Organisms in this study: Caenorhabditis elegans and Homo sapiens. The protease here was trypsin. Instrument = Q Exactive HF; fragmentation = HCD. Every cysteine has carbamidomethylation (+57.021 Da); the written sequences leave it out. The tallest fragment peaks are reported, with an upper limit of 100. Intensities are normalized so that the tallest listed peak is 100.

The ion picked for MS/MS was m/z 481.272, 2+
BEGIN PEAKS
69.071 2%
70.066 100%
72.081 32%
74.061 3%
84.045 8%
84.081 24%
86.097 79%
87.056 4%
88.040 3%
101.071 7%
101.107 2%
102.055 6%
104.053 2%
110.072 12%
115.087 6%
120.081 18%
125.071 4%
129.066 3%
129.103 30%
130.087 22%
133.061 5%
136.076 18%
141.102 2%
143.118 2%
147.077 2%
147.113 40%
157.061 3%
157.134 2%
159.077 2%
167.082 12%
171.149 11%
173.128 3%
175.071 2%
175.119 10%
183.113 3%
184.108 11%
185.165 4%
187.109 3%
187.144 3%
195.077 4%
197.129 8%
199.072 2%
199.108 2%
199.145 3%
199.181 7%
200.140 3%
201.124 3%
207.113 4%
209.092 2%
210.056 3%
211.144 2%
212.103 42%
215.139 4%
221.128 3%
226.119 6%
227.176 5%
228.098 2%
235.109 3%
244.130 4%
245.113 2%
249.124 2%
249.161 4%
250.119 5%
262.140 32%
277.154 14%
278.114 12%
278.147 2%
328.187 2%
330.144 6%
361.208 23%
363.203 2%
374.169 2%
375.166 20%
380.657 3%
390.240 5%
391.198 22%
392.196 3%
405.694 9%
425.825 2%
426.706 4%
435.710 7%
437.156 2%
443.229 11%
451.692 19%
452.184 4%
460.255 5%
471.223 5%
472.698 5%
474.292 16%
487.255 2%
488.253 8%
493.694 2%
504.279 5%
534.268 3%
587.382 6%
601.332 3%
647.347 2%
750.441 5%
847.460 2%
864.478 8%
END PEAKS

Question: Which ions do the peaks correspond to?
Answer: y1 +K (147.113), y2 +D (262.140), y3 +V (361.208), y4 +I (474.292), y5 +L (587.382), y6 +Y (750.441), y7 +N (864.478), b2 +PN (212.103), b3 +Y (375.166), b4 +L (488.253), b5 +I (601.332), y1-H2O (129.103), y1-NH3 (130.087), y2-H2O (244.130), y2-NH3 (245.113), y7-NH3 (847.460), b2-NH3 (195.077), b4-NH3 (471.223), a2 (184.108), a4 (460.255), int(LI-CO) (199.181), int(LI) (227.176), int(YL-CO) (249.161), int(NY-CO) (250.119), int(YL) (277.154), int(NY) (278.114), int(IVD) (328.187), int(YLI) (390.240), int(NYL) (391.198), int(NYLI) (504.279), immonium P (70.066), immonium V (72.081), immonium K-NH3 (84.081), immonium L/I (86.097), immonium N (87.056), immonium D (88.040), immonium K (101.107), immonium Y (136.076)

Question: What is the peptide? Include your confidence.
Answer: PNYLIVDK, probability 99%